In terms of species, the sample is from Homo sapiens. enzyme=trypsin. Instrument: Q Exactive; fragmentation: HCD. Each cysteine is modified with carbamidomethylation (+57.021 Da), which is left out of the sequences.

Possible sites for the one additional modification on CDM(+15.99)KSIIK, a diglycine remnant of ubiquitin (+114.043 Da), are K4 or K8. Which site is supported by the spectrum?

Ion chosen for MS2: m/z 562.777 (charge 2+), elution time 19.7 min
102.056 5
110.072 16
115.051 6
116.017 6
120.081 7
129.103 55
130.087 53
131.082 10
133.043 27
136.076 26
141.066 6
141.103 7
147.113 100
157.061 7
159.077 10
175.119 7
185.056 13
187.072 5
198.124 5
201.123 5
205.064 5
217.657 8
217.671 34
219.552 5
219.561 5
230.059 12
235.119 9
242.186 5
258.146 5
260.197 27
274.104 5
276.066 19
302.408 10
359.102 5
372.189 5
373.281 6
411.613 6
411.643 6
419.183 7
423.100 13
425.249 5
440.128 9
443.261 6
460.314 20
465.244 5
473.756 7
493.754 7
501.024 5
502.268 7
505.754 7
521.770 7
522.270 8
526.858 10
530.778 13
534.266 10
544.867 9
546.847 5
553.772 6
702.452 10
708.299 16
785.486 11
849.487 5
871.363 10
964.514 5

Supporting ion data: y1+ at 147.113, y2+ at 260.197 and y4+ at 460.314. Fit: K4, not K8. The site is K4: CDM(+15.99)K(+114.04)SIIK.

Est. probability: 0.99
Marked peaks: 147.113: y1+, 260.197: y2+, 373.281: y3+, 460.314: y4+, 702.452: y5+, 849.487: y6+, 425.249: y6++, 964.514: y7+, 276.066: b2+, 423.100: b3+, 129.103: y1-H2O+, 130.087: y1-NH3+, 242.186: y2-H2O+, 785.486: y6-CH4SO+, 473.756: y7-H2O++, 359.102: b3-CH4SO+, 133.043: a1+, 530.778: parent-CH4SO++, 553.772: parent-H2O++, 443.261: internal K(+114.04)SI